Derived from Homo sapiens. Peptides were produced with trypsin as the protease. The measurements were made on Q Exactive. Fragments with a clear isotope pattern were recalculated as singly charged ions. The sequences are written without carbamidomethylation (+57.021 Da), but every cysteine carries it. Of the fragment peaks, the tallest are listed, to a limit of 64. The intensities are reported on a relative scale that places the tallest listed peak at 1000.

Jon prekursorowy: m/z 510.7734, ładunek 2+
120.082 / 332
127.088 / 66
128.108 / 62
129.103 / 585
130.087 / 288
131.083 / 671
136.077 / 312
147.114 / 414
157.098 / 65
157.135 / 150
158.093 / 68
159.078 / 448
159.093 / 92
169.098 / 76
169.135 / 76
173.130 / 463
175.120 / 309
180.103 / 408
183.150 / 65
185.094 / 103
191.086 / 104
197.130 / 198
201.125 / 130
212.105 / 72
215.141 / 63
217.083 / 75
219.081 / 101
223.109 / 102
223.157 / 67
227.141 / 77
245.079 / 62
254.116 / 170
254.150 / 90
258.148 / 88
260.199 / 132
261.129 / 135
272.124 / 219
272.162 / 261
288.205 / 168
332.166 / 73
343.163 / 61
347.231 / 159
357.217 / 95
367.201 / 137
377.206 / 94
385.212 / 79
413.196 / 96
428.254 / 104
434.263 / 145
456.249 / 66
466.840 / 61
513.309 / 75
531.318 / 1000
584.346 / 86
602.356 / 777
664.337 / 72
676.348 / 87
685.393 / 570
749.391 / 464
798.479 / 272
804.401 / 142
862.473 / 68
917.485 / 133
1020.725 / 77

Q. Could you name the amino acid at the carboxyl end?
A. The residue is lysine (K).

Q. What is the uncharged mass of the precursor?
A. (m/z − 1.00728) × 2 = 1019.532 Da.

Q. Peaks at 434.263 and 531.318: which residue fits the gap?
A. Gap 97.055: proline (P), residue mass 97.053.

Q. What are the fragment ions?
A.
147.114 y1+
260.199 y2+
347.231 y3+
434.263 y4+
531.318 y5+
602.356 y6+
749.391 y7+
862.473 y8+
159.078 b2+
272.162 b3+
129.103 y1-H2O+
130.087 y1-NH3+
513.309 y5-H2O+
584.346 y6-H2O+
685.393 y7-CH4SO+
798.479 y8-CH4SO+
254.150 b3-H2O+
131.083 a2+
157.098 internal PS-CO
169.098 internal AP
173.130 internal SL-CO
185.094 internal PS
191.086 internal M(ox)A-CO
201.125 internal SL
219.081 internal M(ox)A
254.116 internal PSS-H2O
261.129 internal LM(ox)
272.124 internal PSS
332.166 internal ALM(ox)
343.163 internal APSS
385.212 internal PSSL

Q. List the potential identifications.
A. SALM(ox)APSSLK
Confidence in the match: almost certain

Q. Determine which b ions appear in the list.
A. b2 and b3.

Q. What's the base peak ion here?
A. The ion at m/z 531.318 is y5+, corresponding to the last 5 residues (PSSLK), charge 1+.

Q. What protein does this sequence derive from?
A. Protein transport protein Sec24B (SEC24B, O95487), residues 1063 to 1072.